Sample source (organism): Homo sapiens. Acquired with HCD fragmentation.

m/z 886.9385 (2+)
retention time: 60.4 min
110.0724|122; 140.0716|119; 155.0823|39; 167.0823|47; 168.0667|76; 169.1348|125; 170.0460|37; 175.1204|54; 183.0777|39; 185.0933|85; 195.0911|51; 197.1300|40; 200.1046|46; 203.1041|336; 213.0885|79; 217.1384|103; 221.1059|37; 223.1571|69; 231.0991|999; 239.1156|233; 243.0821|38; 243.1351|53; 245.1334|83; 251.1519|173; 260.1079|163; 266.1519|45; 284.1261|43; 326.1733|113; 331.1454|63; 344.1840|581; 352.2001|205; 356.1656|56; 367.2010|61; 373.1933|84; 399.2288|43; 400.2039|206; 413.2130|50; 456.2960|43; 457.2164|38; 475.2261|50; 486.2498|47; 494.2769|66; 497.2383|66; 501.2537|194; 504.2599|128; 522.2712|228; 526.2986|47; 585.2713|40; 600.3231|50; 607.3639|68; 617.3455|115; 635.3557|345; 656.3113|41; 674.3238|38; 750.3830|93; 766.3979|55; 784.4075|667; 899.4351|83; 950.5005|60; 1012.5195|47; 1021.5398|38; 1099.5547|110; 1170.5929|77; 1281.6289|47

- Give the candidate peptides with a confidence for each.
  TELMQASLDPSVTHLM
Confidence in the match: 0.99

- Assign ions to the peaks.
  110.0724 H immonium, 167.0823 PS-18 internal, 185.0933 PS internal, 200.1046 QA internal, 203.1041 a2, 213.0885 b2-18, 221.1059 TH-18 internal, 223.1571 HL-28 internal, 231.0991 b2, 239.1156 TH internal, 243.1351 EL internal, 245.1334 y2-18, 251.1519 HL internal, 260.1079 MQ internal, 326.1733 b3-18, 331.1454 MQA internal, 344.1840 b3, 352.2001 THL internal, 373.1933 LMQ internal, 400.2039 y3, 457.2164 b4-18, 475.2261 b4, 501.2537 y4, 522.2712 PSVTH internal, 585.2713 b5-18, 600.3231 y5, 635.3557 PSVTHL internal, 656.3113 b6-18, 674.3238 b6, 766.3979 y7-18, 784.4075 y7, 899.4351 y8, 1012.5195 y9, 1099.5547 y10, 1170.5929 y11, 1281.6289 y12-17

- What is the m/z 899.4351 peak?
  At m/z 899.4351: y8, corresponding to the last 8 residues (DPSVTHLM), charge 1+.

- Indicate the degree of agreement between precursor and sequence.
  The calculated m/z comes out at 886.9315, for an error of +7.9 ppm.

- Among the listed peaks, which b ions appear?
  b2, b3, b4 and b6.